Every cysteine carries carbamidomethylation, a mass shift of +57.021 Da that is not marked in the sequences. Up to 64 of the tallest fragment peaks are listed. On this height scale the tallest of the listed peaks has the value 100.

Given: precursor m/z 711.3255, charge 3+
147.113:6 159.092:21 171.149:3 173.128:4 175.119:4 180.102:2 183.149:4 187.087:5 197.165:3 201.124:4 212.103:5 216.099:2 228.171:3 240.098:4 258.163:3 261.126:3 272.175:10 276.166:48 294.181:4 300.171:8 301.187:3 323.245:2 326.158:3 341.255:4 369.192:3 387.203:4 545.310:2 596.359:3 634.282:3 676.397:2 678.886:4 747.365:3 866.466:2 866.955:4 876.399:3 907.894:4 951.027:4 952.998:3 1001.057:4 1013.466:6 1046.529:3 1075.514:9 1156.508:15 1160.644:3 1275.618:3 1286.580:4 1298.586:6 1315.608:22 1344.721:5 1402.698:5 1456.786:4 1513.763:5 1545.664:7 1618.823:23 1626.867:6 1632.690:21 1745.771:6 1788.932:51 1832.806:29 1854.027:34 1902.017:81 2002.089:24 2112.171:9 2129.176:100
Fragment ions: 147.11 y1 | 634.28 y6 | 747.37 y7 | 876.40 y8 | 1013.47 y9 | 1286.58 y11 | 1545.66 y14 | 1632.69 y15 | 1745.77 y16 | 1832.81 y17 | 300.17 b2 | 387.20 b3 | 369.19 b3-H2O | 272.18 a2 | 159.09 Imm-W
Possible identities:
  LWSLSSGDCIHELS(fo)NSGNK - 0.45
  LWSLSSGDCIHELSNS(fo)GNK - 0.45
  something else - 0.10
Observed mass: 2130.955 Da

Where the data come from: The sample was taken from Arabidopsis thaliana. Sample conditions: strain: Col-0; material: root; treatment: biotin 150 µM, 1 h; extract: streptavidin pull-down of biotinylated proteins. Peptides were generated by digestion with trypsin. The experiment used Q Exactive HF as its mass spectrometer. These are deconvoluted peaks, so an ion of higher charge, the precursor included, can appear at its 1+ m/z.